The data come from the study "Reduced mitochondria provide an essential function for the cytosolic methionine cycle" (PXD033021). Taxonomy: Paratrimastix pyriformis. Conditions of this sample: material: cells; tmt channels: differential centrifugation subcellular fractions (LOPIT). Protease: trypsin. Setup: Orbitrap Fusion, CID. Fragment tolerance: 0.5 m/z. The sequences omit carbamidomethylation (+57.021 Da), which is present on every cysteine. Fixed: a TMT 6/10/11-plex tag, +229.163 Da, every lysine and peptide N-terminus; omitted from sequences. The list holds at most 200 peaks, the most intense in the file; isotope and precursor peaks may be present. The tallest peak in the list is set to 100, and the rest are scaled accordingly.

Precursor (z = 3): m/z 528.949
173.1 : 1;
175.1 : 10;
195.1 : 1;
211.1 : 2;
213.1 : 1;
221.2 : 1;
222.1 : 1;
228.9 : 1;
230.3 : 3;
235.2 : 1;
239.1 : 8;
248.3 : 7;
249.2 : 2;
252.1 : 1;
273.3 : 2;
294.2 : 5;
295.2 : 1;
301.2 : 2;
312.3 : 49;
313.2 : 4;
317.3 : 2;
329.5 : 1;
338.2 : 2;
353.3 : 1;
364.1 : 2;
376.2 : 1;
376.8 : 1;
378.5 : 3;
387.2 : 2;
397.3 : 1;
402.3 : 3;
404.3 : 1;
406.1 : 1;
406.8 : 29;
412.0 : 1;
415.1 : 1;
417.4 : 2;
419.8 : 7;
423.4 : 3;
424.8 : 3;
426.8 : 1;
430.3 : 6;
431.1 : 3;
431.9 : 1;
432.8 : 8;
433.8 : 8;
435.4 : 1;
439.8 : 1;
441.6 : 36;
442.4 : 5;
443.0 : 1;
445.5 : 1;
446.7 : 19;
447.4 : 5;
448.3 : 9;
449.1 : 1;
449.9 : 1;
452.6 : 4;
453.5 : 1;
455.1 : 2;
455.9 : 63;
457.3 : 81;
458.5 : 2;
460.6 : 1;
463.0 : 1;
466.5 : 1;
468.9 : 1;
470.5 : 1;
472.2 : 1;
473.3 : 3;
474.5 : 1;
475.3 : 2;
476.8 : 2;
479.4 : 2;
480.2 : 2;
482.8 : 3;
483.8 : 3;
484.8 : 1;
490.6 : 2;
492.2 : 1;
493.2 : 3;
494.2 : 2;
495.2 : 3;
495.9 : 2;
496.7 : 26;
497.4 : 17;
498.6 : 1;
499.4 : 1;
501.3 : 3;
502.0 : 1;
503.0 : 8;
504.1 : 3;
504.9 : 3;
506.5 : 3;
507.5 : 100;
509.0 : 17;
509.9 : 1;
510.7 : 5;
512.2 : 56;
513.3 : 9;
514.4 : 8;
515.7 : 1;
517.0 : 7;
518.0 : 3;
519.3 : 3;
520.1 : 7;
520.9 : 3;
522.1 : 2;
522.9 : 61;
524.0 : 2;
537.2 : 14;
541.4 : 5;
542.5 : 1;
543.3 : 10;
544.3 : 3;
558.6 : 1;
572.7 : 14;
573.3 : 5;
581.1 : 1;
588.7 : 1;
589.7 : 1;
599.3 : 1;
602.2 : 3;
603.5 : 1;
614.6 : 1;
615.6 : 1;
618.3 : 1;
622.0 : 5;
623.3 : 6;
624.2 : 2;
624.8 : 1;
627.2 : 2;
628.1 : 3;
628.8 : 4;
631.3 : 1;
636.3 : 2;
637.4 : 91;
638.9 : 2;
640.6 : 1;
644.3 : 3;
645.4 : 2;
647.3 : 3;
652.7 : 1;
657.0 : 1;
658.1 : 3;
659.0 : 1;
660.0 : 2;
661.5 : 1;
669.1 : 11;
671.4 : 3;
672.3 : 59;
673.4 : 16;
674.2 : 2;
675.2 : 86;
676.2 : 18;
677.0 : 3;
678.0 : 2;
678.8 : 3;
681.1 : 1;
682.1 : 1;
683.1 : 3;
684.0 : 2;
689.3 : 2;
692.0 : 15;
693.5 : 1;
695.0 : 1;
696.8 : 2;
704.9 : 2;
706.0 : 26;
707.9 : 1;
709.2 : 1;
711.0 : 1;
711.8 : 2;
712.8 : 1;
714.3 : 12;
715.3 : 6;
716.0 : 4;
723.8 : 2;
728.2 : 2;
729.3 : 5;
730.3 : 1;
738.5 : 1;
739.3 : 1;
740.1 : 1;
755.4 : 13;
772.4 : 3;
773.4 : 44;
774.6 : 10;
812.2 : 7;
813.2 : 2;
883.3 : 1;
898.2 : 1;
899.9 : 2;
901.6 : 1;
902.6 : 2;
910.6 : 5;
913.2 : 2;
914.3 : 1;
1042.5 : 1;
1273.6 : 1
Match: SLIETHYAEHR
Certainty: 0.99
Modified residues: only the fixed ones | Elemental formula: C67[13C]4H110N19[15N]O21 | Theoretical neutral mass: 1583.8259 Da | Intensity explained: 57% | Bonds covered: 9 of 10 | Protein: Nucleoside diphosphate kinase (PAPYR_7437, A0ABQ8UFF2) | Measured neutral mass: 1583.825 Da | Stretches of unproven order: S1-L2
Peaks accounted for:
175.1,y1
312.3,y2
402.3,a2
406.8,y6²⁺
430.3,b2
446.7,b6-H2O²⁺
448.3,y7-H2O²⁺
455.9,b6²⁺
457.3,y7²⁺
512.2,y4
513.3,y4 M+1
522.9,p-H2O³⁺
537.2,b7²⁺
543.3,b3
544.3,b3 M+1
572.7,b8²⁺
637.4,b9²⁺
672.3,b4
673.4,b4 M+1
675.2,y5
676.2,y5 M+1
706.0,b10²⁺
755.4,b5-H2O
773.4,b5
774.6,b5 M+1
812.2,y6
813.2,y6 M+1
910.6,b6